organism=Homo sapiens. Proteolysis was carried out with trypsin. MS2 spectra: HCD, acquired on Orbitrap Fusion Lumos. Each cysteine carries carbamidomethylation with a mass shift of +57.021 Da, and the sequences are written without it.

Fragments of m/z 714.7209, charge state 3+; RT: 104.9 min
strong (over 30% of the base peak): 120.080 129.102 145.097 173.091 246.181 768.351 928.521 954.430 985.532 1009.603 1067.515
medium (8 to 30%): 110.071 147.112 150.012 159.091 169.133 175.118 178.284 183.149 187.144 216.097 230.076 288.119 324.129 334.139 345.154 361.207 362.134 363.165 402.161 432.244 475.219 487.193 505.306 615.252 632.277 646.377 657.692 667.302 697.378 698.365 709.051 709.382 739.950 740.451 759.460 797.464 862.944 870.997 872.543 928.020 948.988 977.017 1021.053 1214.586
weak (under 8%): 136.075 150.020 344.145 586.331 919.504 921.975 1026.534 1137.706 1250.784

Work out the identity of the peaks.
110.071 H immonium, 120.080 F immonium, 129.102 y1-H2O+, 145.097 a2+, 147.112 y1+, 173.091 b2+, 230.076 internal DN, 246.181 y2+, 288.119 b3+, 344.145 internal N[Deamidated]DI, 361.207 y3+, 402.161 b4+, 432.244 y4+, 505.306 y9++, 646.377 y6+, 709.051 p-NH3+++, 709.382 p-NH3+++ iso1, 739.950 y13++, 740.451 y13++ iso1, 759.460 y7+, 797.464 y14++, 870.997 y15++, 872.543 y8+, 919.504 y16-NH3++, 928.020 y16++, 928.521 y16++ iso1, 948.988 b17++, 977.017 y17-NH3++, 985.532 y17++, 1009.603 y9+, 1021.053 y18++, 1137.706 y10+, 1250.784 y11+

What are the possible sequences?
TADNFN[Deamidated]DILKHLLTLADVK (0.98)

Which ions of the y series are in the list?
y1, y2, y3, y4, y6, y7, y8, y9, y10, y11, y13, y14, y15, y16, y17 and y18.